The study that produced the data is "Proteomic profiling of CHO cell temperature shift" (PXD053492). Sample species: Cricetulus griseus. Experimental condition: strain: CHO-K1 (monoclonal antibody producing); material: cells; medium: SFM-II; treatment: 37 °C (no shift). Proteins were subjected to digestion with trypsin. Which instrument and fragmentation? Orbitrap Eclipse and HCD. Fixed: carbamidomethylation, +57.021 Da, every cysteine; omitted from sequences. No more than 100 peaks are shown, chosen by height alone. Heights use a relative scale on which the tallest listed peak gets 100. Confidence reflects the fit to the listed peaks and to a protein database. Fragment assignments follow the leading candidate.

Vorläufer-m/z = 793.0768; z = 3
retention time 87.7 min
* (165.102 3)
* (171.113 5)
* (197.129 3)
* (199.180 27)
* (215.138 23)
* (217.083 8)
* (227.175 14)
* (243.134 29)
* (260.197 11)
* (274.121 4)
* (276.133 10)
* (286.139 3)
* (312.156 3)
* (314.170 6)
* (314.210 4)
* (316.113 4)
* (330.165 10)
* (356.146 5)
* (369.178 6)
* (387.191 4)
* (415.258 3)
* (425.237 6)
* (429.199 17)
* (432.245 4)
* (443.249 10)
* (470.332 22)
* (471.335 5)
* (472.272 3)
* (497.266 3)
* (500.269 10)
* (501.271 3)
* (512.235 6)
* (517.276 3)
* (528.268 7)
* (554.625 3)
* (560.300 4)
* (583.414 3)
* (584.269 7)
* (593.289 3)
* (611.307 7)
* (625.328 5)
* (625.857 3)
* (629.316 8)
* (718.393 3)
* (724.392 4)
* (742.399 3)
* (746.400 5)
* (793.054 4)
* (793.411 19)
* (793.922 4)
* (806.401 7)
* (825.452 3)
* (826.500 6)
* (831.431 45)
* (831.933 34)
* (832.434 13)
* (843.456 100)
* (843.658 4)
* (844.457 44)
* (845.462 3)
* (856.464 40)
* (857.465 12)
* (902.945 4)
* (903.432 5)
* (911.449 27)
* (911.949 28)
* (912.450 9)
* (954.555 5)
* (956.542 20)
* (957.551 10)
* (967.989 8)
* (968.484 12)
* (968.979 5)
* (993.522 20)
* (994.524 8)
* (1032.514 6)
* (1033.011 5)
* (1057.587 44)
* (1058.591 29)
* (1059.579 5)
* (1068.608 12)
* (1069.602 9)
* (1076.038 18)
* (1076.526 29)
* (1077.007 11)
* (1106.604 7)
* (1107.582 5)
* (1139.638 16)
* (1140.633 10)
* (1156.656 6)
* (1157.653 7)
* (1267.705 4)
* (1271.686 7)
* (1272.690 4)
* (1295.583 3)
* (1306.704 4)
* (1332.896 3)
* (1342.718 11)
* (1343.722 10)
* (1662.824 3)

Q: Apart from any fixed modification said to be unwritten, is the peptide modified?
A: No, none.

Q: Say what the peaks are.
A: 199.180 a(2), 227.175 b(2), 312.156 internal LSE-H2O, 314.210 b(3), 330.165 internal LSE, 356.146 internal PEE, 425.237 b(4)-H2O, 443.249 b(4), 497.266 y(9)^2, 718.393 y(13)^2, 831.431 y(15)^2, 831.933 y(15)^2 iso1, 832.434 y(15)^2 iso2, 856.464 y(8), 857.465 y(8) iso1, 902.945 y(16)-NH3^2, 911.449 y(16)^2, 911.949 y(16)^2 iso1, 912.450 y(16)^2 iso2, 967.989 y(17)^2, 968.484 y(17)^2 iso1, 968.979 y(17)^2 iso2, 993.522 y(9), 994.524 y(9) iso1, 1032.514 y(18)^2, 1033.011 y(18)^2 iso1, 1076.038 y(19)^2, 1106.604 y(10)

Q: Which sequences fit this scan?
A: LLSELCPEESIIHPSAQIANR
Reliability: high, 99%